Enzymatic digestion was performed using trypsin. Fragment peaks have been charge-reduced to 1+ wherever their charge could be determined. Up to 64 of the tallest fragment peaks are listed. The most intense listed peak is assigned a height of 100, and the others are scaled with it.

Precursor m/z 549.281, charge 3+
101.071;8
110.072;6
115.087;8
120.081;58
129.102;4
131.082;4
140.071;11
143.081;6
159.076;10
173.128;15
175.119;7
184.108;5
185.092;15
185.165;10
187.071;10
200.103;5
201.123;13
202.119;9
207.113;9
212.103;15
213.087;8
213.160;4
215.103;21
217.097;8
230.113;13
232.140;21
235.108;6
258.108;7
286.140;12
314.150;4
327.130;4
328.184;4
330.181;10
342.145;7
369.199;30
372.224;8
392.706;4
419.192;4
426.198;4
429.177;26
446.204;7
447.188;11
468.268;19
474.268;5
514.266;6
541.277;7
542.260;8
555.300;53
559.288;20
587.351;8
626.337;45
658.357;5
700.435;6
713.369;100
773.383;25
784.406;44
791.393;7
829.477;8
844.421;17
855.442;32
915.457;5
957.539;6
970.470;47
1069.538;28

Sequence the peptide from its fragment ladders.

The precursor is at m/z 549.281, its charge is 3+, and its neutral mass is 1644.821 Da.

Here is the y series, read from the C-terminus and starting from water plus a proton (19.018):
y1 175.119: +156.101 = R
y2 232.140: +57.021 = G
y3 369.199: +137.059 = H
y4 468.268: +99.069 = V
y5 555.300: +87.032 = S
y6 626.337: +71.037 = A
y7 713.369: +87.032 = S
y8 784.406: +71.037 = A
y9 855.442: +71.036 = A
y10 970.470: +115.028 = D
y11 1069.538: +99.068 = V
How far from the last y ion to MH+? 576.29 = a stretch of undetermined residues

With a proton (1.007) as the starting point, the b ladder from the N-terminus reads:
b2 230.113: +229.106 = a gap consistent with Q + T
b(n) 791.393: +561.280 = a stretch of undetermined residues

Between the cleavages of b 230.113 and y 1069.538, by the precursor mass: 347.18 = a stretch of undetermined residues

What the steps support is <gap 229.106><gap 347.18>VDAASASVHGR; they leave the rest open.

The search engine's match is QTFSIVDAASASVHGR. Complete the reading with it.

The gap of 229.106 is QT, calculated 229.106.
The gap of 347.18 is FSI, calculated 347.185.
Its calculated mass is 1644.822 Da, and the precursor gives 1644.821.

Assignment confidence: 0.99
Peaks accounted for: a1 = 101.071 | H immonium = 110.072 | internal-AA-28 = 115.087 | F immonium = 120.081 | internal-AS-28 = 131.082 | internal-AA = 143.081 | internal-AS = 159.076 | internal-SI-28 = 173.128 | y1 = 175.119 | internal-IV-28 = 185.165 | internal-DA = 187.071 | internal-SI = 201.123 | a2 = 202.119 | internal-FS-28 = 207.113 | b2-18 = 212.103 | b2-17 = 213.087 | internal-IV = 213.160 | internal-VD = 215.103 | internal-FS-18 = 217.097 | b2 = 230.113 | y2 = 232.140 | internal-FS = 235.108 | internal-DAA = 258.108 | internal-VDA = 286.140 | internal-IVD = 328.184 | y3 = 369.199 | y8^2 = 392.706 | b4-18 = 446.204 | b4-17 = 447.188 | y4 = 468.268 | y5 = 555.300 | b5-18 = 559.288 | y6 = 626.337 | b6-18 = 658.357 | y7 = 713.369 | b7-18 = 773.383 | y8 = 784.406 | b7 = 791.393 | b8-18 = 844.421 | y9 = 855.442 | b9-18 = 915.457 | y10 = 970.470 | y11 = 1069.538